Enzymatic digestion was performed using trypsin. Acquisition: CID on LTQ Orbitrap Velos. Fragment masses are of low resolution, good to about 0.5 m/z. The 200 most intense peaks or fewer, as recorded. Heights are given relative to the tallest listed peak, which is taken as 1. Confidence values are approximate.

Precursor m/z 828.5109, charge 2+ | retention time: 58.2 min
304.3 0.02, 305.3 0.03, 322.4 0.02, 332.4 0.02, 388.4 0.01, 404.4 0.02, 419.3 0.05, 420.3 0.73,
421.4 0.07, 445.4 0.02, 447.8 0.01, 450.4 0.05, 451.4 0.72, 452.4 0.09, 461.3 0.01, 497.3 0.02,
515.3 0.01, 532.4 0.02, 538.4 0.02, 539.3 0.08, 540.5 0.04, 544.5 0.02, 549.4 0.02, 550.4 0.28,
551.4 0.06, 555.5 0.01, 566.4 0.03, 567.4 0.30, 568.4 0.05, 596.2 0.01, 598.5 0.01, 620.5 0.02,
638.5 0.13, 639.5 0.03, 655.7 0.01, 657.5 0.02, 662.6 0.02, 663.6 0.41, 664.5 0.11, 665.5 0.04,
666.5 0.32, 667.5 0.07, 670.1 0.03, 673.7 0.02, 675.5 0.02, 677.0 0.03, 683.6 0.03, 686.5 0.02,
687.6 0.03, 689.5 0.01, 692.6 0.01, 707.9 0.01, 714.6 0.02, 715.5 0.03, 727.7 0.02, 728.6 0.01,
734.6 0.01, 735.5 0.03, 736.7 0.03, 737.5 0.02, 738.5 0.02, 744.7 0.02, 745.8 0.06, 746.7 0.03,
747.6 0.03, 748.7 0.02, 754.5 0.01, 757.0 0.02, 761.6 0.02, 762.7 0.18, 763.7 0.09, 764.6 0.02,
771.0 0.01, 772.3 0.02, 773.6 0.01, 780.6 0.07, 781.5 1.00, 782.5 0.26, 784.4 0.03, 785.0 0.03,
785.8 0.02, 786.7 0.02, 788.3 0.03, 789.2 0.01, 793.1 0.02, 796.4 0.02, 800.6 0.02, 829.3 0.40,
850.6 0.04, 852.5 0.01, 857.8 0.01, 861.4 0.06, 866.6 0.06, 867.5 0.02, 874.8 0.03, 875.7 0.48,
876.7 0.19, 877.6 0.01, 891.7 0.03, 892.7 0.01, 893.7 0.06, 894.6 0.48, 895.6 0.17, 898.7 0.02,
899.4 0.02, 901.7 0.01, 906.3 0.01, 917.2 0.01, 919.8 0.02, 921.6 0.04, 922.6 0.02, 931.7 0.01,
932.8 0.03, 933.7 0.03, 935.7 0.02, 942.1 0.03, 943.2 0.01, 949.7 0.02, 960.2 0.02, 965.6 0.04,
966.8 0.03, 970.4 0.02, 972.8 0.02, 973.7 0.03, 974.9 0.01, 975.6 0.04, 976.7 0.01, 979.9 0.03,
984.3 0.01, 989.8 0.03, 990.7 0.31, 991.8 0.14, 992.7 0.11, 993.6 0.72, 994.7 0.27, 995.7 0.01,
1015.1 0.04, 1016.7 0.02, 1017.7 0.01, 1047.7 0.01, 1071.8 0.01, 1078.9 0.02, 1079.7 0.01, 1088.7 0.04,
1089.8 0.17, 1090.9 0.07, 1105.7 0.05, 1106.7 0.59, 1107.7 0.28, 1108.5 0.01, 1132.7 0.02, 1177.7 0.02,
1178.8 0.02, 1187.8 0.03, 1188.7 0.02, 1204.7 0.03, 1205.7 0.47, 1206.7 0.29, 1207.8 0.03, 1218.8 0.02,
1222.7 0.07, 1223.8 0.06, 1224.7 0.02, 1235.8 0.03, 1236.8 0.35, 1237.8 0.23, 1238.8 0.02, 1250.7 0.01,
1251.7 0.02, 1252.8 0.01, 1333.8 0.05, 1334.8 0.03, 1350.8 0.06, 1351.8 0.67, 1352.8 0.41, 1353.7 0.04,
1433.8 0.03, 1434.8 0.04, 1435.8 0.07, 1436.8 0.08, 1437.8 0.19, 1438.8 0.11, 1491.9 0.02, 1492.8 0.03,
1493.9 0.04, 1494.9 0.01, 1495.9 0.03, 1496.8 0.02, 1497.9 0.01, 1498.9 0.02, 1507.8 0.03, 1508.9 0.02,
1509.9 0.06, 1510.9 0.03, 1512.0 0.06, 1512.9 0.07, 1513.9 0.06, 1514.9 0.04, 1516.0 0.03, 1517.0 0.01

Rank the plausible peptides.
[+304.2054]-DFVDLVLVK[+304.2054]
Match confidence: 0.99

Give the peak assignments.
- b1, 420.3
- b1 isotope, 421.4
- y1, 451.4
- y1 isotope, 452.4
- a2, 539.3
- y2, 550.4
- y2 isotope, 551.4
- b2, 567.4
- b2 isotope, 568.4
- a3, 638.5
- y3, 663.6
- y3 isotope, 664.5
- b3, 666.5
- b3 isotope, 667.5
- y4, 762.7
- y4 isotope, 763.7
- b4, 781.5
- b4 isotope, 782.5
- y5, 875.7
- y5 isotope, 876.7
- b5, 894.6
- b5 isotope, 895.6
- a6, 965.6
- y6-NH3, 973.7
- b6-H2O, 975.6
- b6-H2O isotope, 976.7
- y6, 990.7
- y6 isotope, 991.8
- b6, 993.6
- b6 isotope, 994.7
- b7-H2O, 1088.7
- y7, 1089.8
- y7 isotope, 1090.9
- b7, 1106.7
- b7 isotope, 1107.7
- b8-H2O, 1187.8
- b8-H2O isotope, 1188.7
- b8, 1205.7
- b8 isotope, 1206.7
- y8, 1236.8
- y8 isotope, 1237.8

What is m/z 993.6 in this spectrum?
You are looking at b6 at m/z 993.6, which corresponds to the first 6 residues (DFVDLV), charge 1+.

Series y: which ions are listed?
y1, y2, y3, y4, y5, y6, y7 and y8.